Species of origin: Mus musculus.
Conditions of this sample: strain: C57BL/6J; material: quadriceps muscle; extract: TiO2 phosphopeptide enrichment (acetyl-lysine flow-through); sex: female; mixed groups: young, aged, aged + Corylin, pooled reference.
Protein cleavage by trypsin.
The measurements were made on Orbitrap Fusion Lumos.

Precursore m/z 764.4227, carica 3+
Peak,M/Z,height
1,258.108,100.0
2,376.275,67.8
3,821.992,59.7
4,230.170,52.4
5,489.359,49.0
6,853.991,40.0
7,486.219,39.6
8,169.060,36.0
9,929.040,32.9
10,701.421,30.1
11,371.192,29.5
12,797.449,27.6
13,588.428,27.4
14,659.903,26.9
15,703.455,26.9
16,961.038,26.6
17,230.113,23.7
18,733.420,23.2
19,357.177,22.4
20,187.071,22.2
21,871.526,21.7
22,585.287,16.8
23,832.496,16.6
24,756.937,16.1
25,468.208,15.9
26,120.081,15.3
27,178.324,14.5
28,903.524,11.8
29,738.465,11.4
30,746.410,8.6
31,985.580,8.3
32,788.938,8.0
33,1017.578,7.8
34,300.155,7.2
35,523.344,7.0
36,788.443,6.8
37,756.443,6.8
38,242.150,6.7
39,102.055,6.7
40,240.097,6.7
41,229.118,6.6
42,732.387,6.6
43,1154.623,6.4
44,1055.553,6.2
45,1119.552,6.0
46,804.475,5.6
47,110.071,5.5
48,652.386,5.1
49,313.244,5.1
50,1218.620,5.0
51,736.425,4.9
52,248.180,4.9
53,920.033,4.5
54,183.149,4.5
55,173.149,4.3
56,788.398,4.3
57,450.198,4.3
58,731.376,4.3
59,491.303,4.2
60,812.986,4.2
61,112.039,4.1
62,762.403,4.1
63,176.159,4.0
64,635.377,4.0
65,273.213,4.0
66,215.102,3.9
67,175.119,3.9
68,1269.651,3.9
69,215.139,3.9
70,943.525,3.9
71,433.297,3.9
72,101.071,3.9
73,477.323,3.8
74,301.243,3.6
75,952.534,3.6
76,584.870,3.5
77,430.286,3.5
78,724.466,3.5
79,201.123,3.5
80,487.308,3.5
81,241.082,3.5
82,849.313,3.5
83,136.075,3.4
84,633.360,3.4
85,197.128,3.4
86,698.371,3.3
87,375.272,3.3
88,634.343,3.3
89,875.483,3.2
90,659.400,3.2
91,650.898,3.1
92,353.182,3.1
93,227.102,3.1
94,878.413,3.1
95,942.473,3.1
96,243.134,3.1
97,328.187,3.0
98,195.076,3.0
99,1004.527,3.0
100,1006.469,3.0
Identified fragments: imm Q 101.071, a1 102.055, b2-H2O 169.060, b2 187.071, internal-LD-CO 201.123, internal-DV 215.102, internal-LD 229.118, a3 230.113, intact tag 230.170, b3-H2O 240.097, internal-LQ 242.150, b3 258.108, internal-ALD 300.155, internal-LDV 328.187, b4-H2O 353.182, internal-GALD 357.177, b4 371.192, y1 376.275, b5-H2O 468.208, b5 486.219, internal-K(tmt)E 487.308, y2 489.359, b6 585.287, y3 588.428, internal-QM(ox)K(tmt) 633.360, internal-M(ox)K(tmt)E 634.343, y7-H2O++ 650.898, y7++ 659.903, b7 698.371, y8-CH4SO++ 701.421, y4 703.455, internal-K(tmt)EED 731.376, y8++ 733.420, internal-QM(ox)K(tmt)E 762.403, y9-H2O++ 788.443, y9-NH3++ 788.938, y9++ 797.449, y10-CH4SO++ 821.992, y5 832.496, y10++ 853.991, y11-CH4SO++ 871.526, y11++ 903.524, y12-CH4SO++ 929.040, y6-H2O 943.525, y12-NH3++ 952.534, y12++ 961.038, y13-CH4SO++ 985.580, y13++ 1017.578
Call: (ac)-SGALDVLQM(ox)K(tmt)EEDVLK(tmt)
Probability correct: 99%
Modifications: acetylation on the N-terminus, oxidation on M9, a TMT 6/10/11-plex tag on K10 and a TMT 6/10/11-plex tag on K16
Elemental formula: C94[13C]8H173N21[15N]2O33S
Error: -1.4 ppm
Matched intensity: 78%
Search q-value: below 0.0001
Residues the ladder does not order: S1-G2, K10-E11